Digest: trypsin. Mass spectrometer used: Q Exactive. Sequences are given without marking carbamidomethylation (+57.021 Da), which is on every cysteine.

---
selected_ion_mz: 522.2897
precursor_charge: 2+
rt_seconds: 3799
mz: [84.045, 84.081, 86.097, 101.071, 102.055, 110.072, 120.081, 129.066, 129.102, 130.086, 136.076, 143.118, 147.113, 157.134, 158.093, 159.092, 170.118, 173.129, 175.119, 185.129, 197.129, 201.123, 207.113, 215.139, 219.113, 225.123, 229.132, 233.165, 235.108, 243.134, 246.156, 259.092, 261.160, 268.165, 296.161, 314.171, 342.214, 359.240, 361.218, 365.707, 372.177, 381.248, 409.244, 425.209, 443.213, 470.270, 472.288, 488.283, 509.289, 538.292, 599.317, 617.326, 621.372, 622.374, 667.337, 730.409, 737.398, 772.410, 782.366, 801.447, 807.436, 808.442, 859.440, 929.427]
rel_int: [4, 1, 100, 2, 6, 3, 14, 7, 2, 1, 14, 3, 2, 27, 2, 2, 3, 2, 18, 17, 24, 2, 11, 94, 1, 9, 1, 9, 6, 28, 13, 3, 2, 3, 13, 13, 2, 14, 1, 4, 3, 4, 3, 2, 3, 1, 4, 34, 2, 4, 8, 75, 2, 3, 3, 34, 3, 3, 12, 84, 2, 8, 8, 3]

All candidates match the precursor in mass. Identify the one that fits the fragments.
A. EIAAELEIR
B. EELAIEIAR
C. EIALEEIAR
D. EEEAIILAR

Choice C, EIALEEIAR.

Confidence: firm
Annotated peaks: 84.045 -> immonium E-H2O, 86.097 -> immonium L/I, 102.055 -> a1, 157.134 -> int IA-CO, 158.093 -> y1-NH3, 175.119 -> y1, 185.129 -> int IA, 215.139 -> a2, 225.123 -> b2-H2O, 229.132 -> y2-NH3, 243.134 -> b2, 246.156 -> y2, 259.092 -> int EE, 296.161 -> b3-H2O, 314.171 -> b3, 342.214 -> y3-NH3, 359.240 -> y3, 365.707 -> y6^2, 372.177 -> int LEE, 409.244 -> b4-H2O, 443.213 -> int ALEE, 470.270 -> y4-H2O, 488.283 -> y4, 538.292 -> b5-H2O, 599.317 -> y5-H2O, 617.326 -> y5, 730.409 -> y6, 801.447 -> y7